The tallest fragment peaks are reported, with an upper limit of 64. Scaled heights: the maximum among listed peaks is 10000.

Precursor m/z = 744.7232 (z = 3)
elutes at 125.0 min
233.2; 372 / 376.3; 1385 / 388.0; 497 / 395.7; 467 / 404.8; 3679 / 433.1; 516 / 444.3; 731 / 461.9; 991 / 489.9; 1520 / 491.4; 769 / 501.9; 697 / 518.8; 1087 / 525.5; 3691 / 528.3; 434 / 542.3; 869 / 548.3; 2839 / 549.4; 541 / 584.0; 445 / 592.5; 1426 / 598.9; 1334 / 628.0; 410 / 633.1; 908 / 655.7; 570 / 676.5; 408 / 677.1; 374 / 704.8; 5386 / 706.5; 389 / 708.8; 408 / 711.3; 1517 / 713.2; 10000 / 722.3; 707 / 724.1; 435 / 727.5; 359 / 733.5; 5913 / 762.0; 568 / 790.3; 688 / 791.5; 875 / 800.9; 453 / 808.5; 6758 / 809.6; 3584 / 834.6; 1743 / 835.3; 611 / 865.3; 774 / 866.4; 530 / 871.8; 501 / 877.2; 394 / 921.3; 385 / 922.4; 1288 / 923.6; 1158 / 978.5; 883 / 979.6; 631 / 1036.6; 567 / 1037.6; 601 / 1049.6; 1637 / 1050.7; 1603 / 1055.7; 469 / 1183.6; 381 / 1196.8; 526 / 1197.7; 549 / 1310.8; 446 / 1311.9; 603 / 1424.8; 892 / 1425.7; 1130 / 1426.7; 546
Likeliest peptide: [TMT6plex]-NVVYC[Carbamidomethyl]LAFNNPYGDK[TMT6plex] (confidence 99%)
Modifications: a TMT 6/10/11-plex tag on the N-terminus, carbamidomethylation on C5 and a TMT 6/10/11-plex tag on K15
Formula: C96[13C]8H156N22[15N]2O28S
Mass error: +1.2 ppm
Share of listed intensity explained: 61%
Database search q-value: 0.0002
Organism: Paratrimastix pyriformis
Precursor neutral mass: 2231.148 Da
Fragment matches:
y1 376.3
y2 491.4
y3 548.3
y4 711.3
y5 808.5
y5 2+ 404.8
y6 922.4
y6 2+ 461.9
y7 1036.6
y7 2+ 518.8
y8 1183.6
y8 2+ 592.5
y9 2+ 628.0
b3 542.3
b5 865.3
b6 978.5
b6 2+ 489.9
b7 1049.6
b7 2+ 525.5
b8 2+ 598.9
b10 1424.8
b10 2+ 713.2
y5-NH3 791.5
y3 isotope 549.4
y5 isotope 809.6
b5 isotope 866.4
b6 isotope 979.6

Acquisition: The biological material was derived from Paratrimastix pyriformis. Sample conditions: material: cells; tmt channels: differential centrifugation subcellular fractions (LOPIT). The protease used was trypsin. Precursors were fragmented using CID; instrument: Orbitrap Fusion. Fragment m/z values are accurate only to about 0.5.